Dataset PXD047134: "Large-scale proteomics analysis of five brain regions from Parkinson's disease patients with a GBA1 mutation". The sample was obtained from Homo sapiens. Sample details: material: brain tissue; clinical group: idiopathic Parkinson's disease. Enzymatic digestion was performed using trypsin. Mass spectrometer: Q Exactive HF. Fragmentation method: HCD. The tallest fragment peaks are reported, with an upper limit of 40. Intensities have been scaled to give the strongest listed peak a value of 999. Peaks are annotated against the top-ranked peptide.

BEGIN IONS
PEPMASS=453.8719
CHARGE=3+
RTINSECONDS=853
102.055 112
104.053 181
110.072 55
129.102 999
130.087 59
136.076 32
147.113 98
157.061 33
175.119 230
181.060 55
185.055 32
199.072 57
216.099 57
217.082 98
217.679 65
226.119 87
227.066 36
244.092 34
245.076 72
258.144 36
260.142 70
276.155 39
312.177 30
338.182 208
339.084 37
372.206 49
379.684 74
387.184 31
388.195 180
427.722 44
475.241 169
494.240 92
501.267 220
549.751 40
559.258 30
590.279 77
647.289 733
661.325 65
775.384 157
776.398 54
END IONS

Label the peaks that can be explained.
y1 +K (147.113) | y2 +E (276.155) | y4 +PQ (501.267) | y6^2+ +NK (372.206) | y8^2+ +DE (494.240) | b2 +NE (244.092) | y1-H2O (129.102) | y1-NH3 (130.087) | y2-H2O (258.144) | y3-NH3 (387.184) | y7-H2O^2+ (427.722) | y9-H2O^2+ (549.751) | b2-NH3 (227.066) | a2 (216.099) | immonium E (102.055)

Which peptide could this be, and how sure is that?
NEEDENKPQEK (0.99)

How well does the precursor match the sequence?
The m/z should be 453.8723 in theory, so the error is -0.8 ppm.

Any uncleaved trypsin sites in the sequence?
It has none.